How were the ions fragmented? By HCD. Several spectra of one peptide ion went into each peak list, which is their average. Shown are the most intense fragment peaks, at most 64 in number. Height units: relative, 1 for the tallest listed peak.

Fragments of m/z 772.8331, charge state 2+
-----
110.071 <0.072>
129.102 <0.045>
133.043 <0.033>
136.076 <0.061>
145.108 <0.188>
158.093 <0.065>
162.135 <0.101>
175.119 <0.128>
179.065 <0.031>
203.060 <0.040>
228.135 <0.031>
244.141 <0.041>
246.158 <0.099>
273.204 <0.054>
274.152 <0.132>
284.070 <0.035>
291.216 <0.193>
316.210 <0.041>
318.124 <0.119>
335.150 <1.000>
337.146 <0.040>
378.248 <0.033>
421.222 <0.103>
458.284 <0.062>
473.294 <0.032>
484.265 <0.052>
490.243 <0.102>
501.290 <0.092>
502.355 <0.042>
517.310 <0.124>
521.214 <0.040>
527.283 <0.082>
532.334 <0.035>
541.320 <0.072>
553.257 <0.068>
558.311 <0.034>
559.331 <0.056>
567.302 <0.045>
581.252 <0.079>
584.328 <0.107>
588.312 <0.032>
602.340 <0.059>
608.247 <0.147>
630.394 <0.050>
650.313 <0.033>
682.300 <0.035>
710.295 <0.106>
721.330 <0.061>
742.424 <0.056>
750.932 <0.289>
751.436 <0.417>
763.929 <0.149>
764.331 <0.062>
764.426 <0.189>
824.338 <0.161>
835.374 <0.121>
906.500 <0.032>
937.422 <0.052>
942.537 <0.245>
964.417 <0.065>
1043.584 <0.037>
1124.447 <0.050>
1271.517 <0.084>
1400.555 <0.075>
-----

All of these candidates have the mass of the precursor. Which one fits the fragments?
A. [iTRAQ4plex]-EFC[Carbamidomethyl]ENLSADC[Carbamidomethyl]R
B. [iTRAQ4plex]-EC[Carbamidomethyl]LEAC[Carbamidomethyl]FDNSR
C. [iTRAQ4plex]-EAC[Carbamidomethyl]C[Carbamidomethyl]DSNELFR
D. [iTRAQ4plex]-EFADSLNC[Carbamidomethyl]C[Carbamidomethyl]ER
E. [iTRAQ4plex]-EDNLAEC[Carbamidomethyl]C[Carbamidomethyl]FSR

Final answer: A, [iTRAQ4plex]-EFC[Carbamidomethyl]ENLSADC[Carbamidomethyl]R.

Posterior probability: 99%
Identified fragments:
175.119	y1
335.150	y2
521.214	y4
608.247	y5
721.330	y6
835.374	y7
964.417	y8
1124.447	y9
1271.517	y10
274.152	b1
421.222	b2
581.252	b3
710.295	b4
824.338	b5
937.422	b6
158.093	y1-NH3
318.124	y2-NH3
246.158	a1
553.257	a3
682.300	a4
228.135	internal NL
133.043	immonium C(cam)
145.108	cleaved tag